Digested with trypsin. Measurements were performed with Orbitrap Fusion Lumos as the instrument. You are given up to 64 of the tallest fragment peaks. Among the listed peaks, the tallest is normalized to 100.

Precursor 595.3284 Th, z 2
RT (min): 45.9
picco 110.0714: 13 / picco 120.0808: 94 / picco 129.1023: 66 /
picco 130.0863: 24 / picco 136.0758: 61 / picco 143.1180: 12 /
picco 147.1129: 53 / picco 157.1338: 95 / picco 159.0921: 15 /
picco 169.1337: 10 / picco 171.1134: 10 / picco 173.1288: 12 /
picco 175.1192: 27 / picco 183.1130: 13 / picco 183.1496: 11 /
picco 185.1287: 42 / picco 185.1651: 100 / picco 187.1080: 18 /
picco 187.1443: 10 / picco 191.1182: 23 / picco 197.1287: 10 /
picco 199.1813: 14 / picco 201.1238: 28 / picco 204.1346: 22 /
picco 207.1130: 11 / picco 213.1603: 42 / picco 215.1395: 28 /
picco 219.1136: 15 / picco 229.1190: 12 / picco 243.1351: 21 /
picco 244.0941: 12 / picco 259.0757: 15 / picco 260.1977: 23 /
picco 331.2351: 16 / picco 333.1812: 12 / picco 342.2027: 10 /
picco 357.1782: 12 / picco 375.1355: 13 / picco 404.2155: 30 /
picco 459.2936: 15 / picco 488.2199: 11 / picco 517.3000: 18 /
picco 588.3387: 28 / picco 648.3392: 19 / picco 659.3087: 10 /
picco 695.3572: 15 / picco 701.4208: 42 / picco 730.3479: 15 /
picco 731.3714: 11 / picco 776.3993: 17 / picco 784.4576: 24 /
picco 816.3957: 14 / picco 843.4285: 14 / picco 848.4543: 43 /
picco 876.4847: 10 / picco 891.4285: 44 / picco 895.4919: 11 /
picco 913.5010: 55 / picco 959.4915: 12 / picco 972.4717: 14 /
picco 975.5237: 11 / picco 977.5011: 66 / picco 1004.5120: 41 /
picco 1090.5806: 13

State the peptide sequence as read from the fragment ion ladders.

Precursor m/z = 595.3284, charge = 2+, neutral mass = 1188.642 Da.

From the C-terminus, the y series, with water plus one proton (19.018) as its origin:
y1 147.1129: +128.0951 = K
y2 260.1977: +113.0848 = L/I
y3 331.2351: +71.0374 = A
y4 459.2936: +128.0585 = Q
y5 588.3387: +129.0451 = E
y6 701.4208: +113.0821 = L/I
y7 848.4543: +147.0335 = M(+15.99)
y8 977.5011: +129.0468 = E
y9 1090.5806: +113.0795 = L/I
Intact peptide (MH+) less the final y ion: 99.07 = V

b ladder (N-terminus first), start = proton (1.007):
b2 213.1603: +212.1530 = a gap that fits L/I + V (order open)
b3 342.2027: +129.0424 = E
b? 731.3714: +389.1687 = a gap, left open

The spectrum matches VLEM(+15.99)LEQALK, whose calculated mass is 1188.642 Da. Caveat: nothing in these steps tells L from I.

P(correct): 0.99
Identified fragments:
mz,ion
147.1129,y1 +K
260.1977,y2 +L
331.2351,y3 +A
459.2936,y4 +Q
588.3387,y5 +E
701.4208,y6 +L
848.4543,y7 +M(+15.99)
977.5011,y8 +E
1090.5806,y9 +L
213.1603,b2 +VL
342.2027,b3 +E
731.3714,b6 +M(+15.99)LE
129.1023,y1-H2O
130.0863,y1-NH3
784.4576,y7-CH4SO
913.5010,y8-CH4SO
959.4915,y8-H2O
185.1651,a2